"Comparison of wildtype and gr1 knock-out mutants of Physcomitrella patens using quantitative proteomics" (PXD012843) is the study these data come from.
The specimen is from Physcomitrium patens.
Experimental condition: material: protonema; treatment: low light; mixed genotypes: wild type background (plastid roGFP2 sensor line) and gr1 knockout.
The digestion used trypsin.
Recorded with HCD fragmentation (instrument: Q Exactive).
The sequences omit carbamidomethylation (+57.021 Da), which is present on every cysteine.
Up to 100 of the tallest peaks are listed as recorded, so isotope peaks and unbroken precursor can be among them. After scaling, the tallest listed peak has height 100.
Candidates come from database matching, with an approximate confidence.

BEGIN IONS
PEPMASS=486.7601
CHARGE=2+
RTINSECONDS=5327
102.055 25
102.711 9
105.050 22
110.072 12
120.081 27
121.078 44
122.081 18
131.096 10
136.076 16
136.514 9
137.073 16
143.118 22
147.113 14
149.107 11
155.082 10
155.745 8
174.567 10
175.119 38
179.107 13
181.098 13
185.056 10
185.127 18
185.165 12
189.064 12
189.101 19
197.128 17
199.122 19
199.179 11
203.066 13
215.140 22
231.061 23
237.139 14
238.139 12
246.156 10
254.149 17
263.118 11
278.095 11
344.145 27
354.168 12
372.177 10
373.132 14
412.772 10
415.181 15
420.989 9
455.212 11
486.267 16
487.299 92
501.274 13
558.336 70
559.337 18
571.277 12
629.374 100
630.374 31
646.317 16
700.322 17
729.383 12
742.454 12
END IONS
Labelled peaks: 175.119 [y1], 246.156 [y2], 558.336 [y6], 629.374 [y7], 742.454 [y8], 231.061 [b2], 344.145 [b3], 415.181 [b4], 203.066 [a2], 559.337 [y6 iso1], 630.374 [y7 iso1]
Top hit: DDIAAGIAAR
Certainty: 99%
Not ruled out: none close
Modified residues: none
Monoisotopic mass: 971.5036 Da
Precursor error: +2.1 ppm
Intensity explained: 32%
Backbone bonds with an ion: 5 of 9
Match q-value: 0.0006
From protein: alanine transaminase (LOC112287353, A0A2K1JYI1)
Observed mass: 971.506 Da